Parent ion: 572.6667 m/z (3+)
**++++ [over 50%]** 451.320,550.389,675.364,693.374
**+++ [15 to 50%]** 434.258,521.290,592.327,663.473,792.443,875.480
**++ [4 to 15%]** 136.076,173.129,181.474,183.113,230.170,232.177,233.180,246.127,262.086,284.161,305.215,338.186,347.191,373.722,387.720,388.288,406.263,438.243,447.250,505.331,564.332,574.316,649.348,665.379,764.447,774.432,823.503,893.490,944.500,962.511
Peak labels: [(451.320, "y1 +K[+304.2071]"), (550.389, "y2 +V"), (663.473, "y3 +L"), (823.503, "y4 +C[+57.0215]"), (434.258, "b1 +[+304.2071]-E"), (521.290, "b2 +S"), (592.327, "b3 +A"), (693.374, "b4 +T"), (792.443, "b5 +V"), (893.490, "b6 +T"), (574.316, "b3-18"), (675.364, "b4-18"), (774.432, "b5-18"), (875.480, "b6-18"), (406.263, "a1"), (564.332, "a3"), (665.379, "a4"), (764.447, "a5"), (262.086, "int. TC[+57.0215]"), (305.215, "cleaved tag")]
Peptide call: [+304.2071]-ESATVTC[+57.0215]LVK[+304.2071]
Probability correct: 0.99
Elemental formula: C62[13C]14H132N14[15N]4O23S
Matched intensity: 79%
Cleavages seen: 9 of 9
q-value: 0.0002
Protein match: Immunoglobulin heavy constant mu (Ighm, P01872)
Residues: 346-355
Species: Mus musculus
Measured neutral mass: 1714.978 Da
Order taken from the database: none

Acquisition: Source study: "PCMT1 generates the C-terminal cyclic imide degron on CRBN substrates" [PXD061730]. The study's record names Homo sapiens and Mus musculus. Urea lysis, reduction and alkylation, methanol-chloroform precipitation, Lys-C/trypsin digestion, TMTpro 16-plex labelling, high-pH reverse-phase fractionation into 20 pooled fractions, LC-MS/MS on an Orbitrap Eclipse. The sample: run type: fraction series; material: hippocampus; tmt channels: wild type and Crbn knockout mice (4 each); fraction: 10. The sample was digested using trypsin. Acquired on Orbitrap Eclipse with HCD.